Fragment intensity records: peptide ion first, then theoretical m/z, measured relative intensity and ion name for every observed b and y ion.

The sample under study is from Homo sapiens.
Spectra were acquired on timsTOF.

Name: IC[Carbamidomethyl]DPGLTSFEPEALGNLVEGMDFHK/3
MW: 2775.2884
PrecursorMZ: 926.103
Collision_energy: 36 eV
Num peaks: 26
274.122 812 b(2)
284.172 611 y(2)
389.149 633 b(3)
481.724 690 y(8)(2+)
486.202 79 b(4)
543.223 633 b(5)
623.798 618 y(11)(2+)
656.307 410 b(6)
734.329 496 y(6)
757.355 129 b(7)
828.906 999 y(15)(2+)
844.387 323 b(8)
863.372 402 y(7)
893.427 410 y(16)(2+)
962.440 194 y(8)
966.962 639 y(17)(2+)
991.455 180 b(9)
1010.478 402 y(18)(2+)
1061.001 431 y(19)(2+)
1075.524 374 y(9)
1117.544 510 y(20)(2+)
1120.498 597 b(10)
1194.581 676 y(22)(2+)
1246.589 388 y(11)
1252.094 539 y(23)(2+)
1359.673 302 y(12)

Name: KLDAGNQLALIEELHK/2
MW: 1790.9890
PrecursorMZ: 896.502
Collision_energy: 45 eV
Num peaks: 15
284.172 445 y(2)
357.213 846 b(3)
397.256 369 y(3)
428.250 503 b(4)
485.272 541 b(5)
526.298 388 y(4)
599.315 407 b(6)
655.341 821 y(5)
727.373 121 b(7)
768.425 204 y(6)
881.509 999 y(7)
911.495 356 b(9)
952.546 503 y(8)
1065.630 64 y(9)
1508.832 57 b(14)

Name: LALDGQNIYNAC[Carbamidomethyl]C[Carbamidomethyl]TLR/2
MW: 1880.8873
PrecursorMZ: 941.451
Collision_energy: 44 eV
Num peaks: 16
288.203 575 y(2)
413.239 719 b(4)
549.281 999 y(4)
598.320 367 b(6)
709.312 956 y(5)
712.362 539 b(7)
780.349 546 y(6)
825.446 439 b(8)
894.392 819 y(7)
988.510 244 b(9)
1057.455 467 y(8)
1170.539 489 y(9)
1173.590 467 b(11)
1284.582 496 y(10)
1412.641 309 y(11)
1584.689 65 y(13)